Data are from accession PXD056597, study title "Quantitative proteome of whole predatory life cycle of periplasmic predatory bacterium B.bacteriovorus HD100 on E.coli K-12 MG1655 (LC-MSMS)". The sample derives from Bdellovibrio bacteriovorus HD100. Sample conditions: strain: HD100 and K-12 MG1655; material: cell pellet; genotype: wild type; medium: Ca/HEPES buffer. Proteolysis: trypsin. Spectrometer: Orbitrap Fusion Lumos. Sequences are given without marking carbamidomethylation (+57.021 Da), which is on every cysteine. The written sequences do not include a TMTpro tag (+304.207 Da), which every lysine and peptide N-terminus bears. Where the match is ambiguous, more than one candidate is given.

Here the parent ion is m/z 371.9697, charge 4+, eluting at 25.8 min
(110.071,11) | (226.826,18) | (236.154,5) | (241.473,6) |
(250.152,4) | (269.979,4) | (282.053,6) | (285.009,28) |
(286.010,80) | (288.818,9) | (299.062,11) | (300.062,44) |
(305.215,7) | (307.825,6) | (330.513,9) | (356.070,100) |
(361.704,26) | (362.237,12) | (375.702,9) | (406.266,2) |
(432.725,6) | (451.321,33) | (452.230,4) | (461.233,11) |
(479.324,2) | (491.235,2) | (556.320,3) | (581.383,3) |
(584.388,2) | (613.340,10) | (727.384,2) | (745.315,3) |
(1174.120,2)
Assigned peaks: 110.07 (immonium H); 250.15 (b2²⁺); 288.82 (b6³⁺); 305.22 (whole tag); 307.83 (b7³⁺); 362.24 (b1); 375.70 (b5²⁺); 432.73 (b6²⁺); 451.32 (y1); 452.23 (b7-H2O²⁺); 461.23 (b7²⁺); 556.32 (b3); 613.34 (b4)
What it could be:
#1 GHGGHNGLK (0.65)
#2 GHGGHNGIK (0.35)
Observed mass: 1483.850 Da